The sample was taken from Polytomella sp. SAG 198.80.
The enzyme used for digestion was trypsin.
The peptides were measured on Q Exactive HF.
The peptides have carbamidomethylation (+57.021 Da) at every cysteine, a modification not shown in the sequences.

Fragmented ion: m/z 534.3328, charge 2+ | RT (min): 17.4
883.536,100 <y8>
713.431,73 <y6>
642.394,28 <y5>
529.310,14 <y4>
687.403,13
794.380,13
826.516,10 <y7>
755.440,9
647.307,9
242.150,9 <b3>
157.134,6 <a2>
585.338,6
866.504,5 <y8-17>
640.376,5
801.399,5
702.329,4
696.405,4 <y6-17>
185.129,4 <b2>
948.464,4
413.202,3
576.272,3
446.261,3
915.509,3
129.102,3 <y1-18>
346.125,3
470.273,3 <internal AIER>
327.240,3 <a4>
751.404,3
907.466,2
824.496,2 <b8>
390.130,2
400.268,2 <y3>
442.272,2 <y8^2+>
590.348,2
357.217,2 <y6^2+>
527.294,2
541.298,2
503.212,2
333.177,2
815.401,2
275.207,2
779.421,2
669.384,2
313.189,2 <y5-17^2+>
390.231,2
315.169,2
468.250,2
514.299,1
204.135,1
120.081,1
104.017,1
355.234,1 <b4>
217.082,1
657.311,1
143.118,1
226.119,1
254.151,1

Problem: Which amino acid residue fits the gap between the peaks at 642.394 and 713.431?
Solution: That is a gap of 71.037, so it matches alanine (A) (residue mass 71.037).

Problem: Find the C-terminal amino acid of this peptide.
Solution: Residue: lysine (K).

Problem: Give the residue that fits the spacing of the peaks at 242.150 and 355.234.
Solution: Between the peaks lies a gap of 113.084, matching leucine or isoleucine (L/I), for which the residue mass is 113.084.

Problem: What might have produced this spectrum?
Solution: ALGLAIERPK
Match confidence: 99%
Probably mixed in: ASLFANTEGR [z=2] - y5 576.272, y6 647.307, y7 794.380, y8 907.466